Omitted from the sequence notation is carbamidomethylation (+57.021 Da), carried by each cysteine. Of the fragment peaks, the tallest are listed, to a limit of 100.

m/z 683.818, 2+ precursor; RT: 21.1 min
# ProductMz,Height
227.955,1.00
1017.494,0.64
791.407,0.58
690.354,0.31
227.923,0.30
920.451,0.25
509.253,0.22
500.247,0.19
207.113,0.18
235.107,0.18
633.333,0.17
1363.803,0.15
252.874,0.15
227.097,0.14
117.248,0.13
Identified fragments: [(633.33, "y6"), (690.35, "y7"), (791.41, "y8"), (920.45, "y9"), (1017.49, "y10"), (509.25, "y10^2+"), (235.11, "b2"), (500.25, "y10-H2O^2+"), (207.11, "a2")]
Proposed peptide: AYDPETGSNSGIR (almost certain)
Modified residues: none
Elemental formula: C56H87N17O23
Explained intensity: 59%
Bonds covered: 6 of 12
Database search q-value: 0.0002
Protein: Desmocollin-2 (Dsc2, G5C313)
Residues: 495-507
Stretches of unproven order: A1-Y2, S8-R13

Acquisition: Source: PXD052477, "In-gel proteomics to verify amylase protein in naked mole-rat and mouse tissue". Species in the dataset: Mus musculus and Heterocephalus glaber. Conditions of this sample: extract: in-gel tryptic digest. Cleavage enzyme: trypsin. Acquired on Orbitrap Exploris 480 with HCD.